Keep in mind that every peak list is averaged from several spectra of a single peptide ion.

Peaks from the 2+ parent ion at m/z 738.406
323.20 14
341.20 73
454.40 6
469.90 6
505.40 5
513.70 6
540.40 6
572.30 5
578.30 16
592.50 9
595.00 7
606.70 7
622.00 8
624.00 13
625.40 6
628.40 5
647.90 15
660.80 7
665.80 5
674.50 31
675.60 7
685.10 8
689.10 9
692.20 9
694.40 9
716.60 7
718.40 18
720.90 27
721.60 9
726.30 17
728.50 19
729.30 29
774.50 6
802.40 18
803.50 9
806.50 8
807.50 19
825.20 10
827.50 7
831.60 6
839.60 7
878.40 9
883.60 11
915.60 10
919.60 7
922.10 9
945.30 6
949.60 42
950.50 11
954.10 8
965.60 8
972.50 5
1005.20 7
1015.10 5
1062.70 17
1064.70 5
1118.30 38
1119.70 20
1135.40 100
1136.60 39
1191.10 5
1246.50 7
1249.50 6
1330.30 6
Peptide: LNWIFQYGLPPK - 99%
Modifications: none
Monoisotopic mass: 1474.7973 Da
Share of listed intensity explained: 45%
Protein match: 2-hydroxyacyl-CoA lyase (hac1, Q9Y7M1)
Location: 272-283
Taxon: Schizosaccharomyces pombe
Residues whose order the peaks leave open: L1-W3, F5-Q6, P10-K12
Peak annotations: y3-H2O = 323.20; y3 = 341.20; y4 = 454.40; y6 = 674.50; y6 13C = 675.60; parent-H2O^2 = 729.30; a6 = 774.50; y7 or b6 = 802.40; y8 = 949.60; y8 13C = 950.50; b7 = 965.60; y9 = 1062.70; b9 = 1135.40; b9 13C = 1136.60

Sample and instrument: The specimen is from Schizosaccharomyces pombe. Fragmentation | CID. Fragment m/z values are accurate only to about 0.5.